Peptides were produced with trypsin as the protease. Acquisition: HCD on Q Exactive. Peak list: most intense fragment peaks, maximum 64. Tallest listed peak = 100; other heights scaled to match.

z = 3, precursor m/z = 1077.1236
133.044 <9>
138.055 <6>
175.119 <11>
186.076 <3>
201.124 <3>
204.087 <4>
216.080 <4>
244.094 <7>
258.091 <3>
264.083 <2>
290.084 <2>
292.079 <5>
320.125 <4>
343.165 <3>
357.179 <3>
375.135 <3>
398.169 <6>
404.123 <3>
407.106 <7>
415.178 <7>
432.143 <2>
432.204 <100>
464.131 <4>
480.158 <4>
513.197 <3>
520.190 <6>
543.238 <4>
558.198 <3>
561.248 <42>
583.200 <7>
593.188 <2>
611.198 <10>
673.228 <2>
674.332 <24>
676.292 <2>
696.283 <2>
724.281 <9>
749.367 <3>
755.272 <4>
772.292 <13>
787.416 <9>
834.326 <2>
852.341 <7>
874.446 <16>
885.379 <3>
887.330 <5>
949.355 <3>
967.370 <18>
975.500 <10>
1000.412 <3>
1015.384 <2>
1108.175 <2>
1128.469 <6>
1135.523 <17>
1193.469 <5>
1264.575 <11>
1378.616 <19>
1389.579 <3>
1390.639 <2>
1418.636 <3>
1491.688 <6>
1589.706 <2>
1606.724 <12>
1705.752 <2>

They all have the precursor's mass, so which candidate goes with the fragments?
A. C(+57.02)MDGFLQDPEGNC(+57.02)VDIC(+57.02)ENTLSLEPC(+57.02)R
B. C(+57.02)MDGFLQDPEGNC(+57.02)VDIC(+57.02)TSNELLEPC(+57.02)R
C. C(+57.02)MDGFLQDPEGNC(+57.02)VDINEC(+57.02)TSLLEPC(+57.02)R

The answer is C.

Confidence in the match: 99%
Marked peaks:
a1 133.04
y1 175.12
int SL 201.12
int QD 244.09
int PC(+57.02) 258.09
a2 264.08
int EC(+57.02) 290.08
b2 292.08
int DGF 320.13
int DIN 343.17
int LQD 357.18
int C(+57.02)VD 375.14
int PEGN 398.17
int NEC(+57.02) 404.12
b3 407.11
y3-NH3 415.18
y3 432.20
b4 464.13
y4-H2O 543.24
int PEGNC(+57.02) 558.20
y4 561.25
a5 583.20
b5-H2O 593.19
b5 611.20
y5 674.33
a6 696.28
b6 724.28
y6 787.42
b7-H2O 834.33
b7 852.34
y7 874.45
b8-H2O 949.36
b8 967.37
y8 975.50
y9 1135.52
b10 1193.47
y10 1264.58
y11 1378.62
y12 1491.69
y13-NH3 1589.71
y13 1606.72